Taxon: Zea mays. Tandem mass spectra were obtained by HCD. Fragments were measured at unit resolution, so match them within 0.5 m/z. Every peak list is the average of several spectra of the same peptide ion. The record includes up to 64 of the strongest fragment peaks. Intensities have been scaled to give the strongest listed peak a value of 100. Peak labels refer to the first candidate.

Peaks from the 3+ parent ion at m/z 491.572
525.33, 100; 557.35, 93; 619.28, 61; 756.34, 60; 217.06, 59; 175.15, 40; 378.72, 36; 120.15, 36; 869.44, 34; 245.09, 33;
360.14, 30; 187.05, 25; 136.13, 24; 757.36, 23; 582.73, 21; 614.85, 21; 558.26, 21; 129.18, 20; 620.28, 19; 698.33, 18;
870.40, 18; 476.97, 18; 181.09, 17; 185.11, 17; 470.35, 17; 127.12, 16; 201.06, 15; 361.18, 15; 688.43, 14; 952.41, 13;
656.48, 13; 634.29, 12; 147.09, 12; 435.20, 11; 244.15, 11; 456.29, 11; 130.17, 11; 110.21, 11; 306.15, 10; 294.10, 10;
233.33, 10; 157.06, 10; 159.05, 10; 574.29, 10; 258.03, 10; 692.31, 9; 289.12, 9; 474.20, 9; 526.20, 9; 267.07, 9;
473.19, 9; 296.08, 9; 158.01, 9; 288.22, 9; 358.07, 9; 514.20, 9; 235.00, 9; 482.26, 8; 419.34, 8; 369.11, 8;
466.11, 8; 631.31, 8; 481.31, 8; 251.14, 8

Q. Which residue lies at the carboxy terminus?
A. It is arginine (R).

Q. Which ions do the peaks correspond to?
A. [(175.15, "y1"), (306.15, "y2"), (619.28, "y5"), (756.34, "y6"), (378.72, "y6++"), (869.44, "y7"), (435.20, "y7++"), (557.35, "y9++"), (614.85, "y10++"), (688.43, "y11++"), (245.09, "b2"), (360.14, "b3"), (157.06, "y1-H2O"), (289.12, "y2-NH3"), (473.19, "y4-NH3"), (217.06, "a2"), (120.15, "imm F"), (620.28, "y5 13C"), (757.36, "y6 13C"), (870.40, "y7 13C")]

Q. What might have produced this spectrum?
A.
1. PFDPM(ox)LHEAIMR	99%

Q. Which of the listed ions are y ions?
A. y1, y2, y5, y6, y7, y9, y10 and y11.

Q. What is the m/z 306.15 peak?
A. m/z 306.15 is y2: the last 2 residues (MR), charge 1+.

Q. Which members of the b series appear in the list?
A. b2 and b3.